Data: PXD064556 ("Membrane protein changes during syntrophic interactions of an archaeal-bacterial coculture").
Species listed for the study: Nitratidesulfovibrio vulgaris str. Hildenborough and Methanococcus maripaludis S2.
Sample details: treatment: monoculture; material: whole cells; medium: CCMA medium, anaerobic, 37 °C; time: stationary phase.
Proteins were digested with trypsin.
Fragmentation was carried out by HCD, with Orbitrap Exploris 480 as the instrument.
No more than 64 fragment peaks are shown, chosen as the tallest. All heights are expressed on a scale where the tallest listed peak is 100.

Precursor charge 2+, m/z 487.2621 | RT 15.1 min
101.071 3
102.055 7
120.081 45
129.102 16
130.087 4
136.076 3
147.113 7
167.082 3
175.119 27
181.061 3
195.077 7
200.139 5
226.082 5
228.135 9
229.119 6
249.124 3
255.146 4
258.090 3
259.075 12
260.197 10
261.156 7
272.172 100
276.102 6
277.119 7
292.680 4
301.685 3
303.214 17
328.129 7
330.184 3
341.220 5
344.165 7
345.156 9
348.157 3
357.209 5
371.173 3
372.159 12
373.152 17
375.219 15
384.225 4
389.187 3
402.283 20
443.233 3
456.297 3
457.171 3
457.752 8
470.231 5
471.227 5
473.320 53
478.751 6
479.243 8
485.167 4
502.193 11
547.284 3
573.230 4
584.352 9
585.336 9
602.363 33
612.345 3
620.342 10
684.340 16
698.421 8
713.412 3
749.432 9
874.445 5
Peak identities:
| m/z | ion |
|---|---|
| 175.119 | y1 |
| 272.172 | y2 |
| 585.336 | y5 |
| 698.421 | y6 |
| 276.102 | b2 |
| 389.187 | b3 |
| 255.146 | y2-NH3 |
| 258.090 | b2-H2O |
| 259.075 | b2-NH3 |
| 371.173 | b3-H2O |
| 372.159 | b3-NH3 |
| 471.227 | b4-NH3 |
| 684.340 | b6-H2O |
| 101.071 | a1 |
| 478.751 | parent-NH3^2 |
Possible identities:
* QM(ox)IVVDPR (confidence 98%)
Mods: oxidation on M2 | Chemical formula: C41H72N12O13S | Monoisotopic mass: 972.5063 Da | Intensity explained: 33% | Organism: Methanococcus maripaludis | Precursor neutral mass: 972.510 Da